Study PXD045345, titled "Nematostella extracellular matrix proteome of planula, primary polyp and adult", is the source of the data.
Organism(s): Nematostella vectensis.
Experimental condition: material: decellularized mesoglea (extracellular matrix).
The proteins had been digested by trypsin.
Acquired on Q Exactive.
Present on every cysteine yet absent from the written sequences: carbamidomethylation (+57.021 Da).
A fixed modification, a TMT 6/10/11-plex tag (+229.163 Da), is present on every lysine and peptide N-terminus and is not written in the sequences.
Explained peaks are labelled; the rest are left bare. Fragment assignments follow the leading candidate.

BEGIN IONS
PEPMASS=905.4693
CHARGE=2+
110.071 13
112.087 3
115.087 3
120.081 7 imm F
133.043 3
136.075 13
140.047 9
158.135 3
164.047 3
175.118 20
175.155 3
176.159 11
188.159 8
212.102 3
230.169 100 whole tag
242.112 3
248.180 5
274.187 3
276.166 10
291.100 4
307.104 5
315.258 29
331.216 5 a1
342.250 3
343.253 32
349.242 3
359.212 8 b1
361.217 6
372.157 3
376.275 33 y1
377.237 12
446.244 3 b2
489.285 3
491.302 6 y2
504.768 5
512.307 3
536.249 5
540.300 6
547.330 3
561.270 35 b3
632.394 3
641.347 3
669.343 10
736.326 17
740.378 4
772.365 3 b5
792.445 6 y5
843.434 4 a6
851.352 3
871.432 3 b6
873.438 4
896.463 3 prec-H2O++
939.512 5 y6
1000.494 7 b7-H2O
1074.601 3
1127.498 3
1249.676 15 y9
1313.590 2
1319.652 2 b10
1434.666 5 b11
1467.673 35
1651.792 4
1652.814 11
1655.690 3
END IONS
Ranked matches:
1. ESDPNVFGMIDK, probable
Molecular formula: C74[13C]8H130N16[15N]2O25S; Precursor error: -7.9 ppm; Bond coverage: 8 of 11; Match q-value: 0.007; Protein's organism: Nematostella vectensis; Measured neutral mass: 1808.924 Da; Order not fixed by the main ion series: P4-N5, G8-I10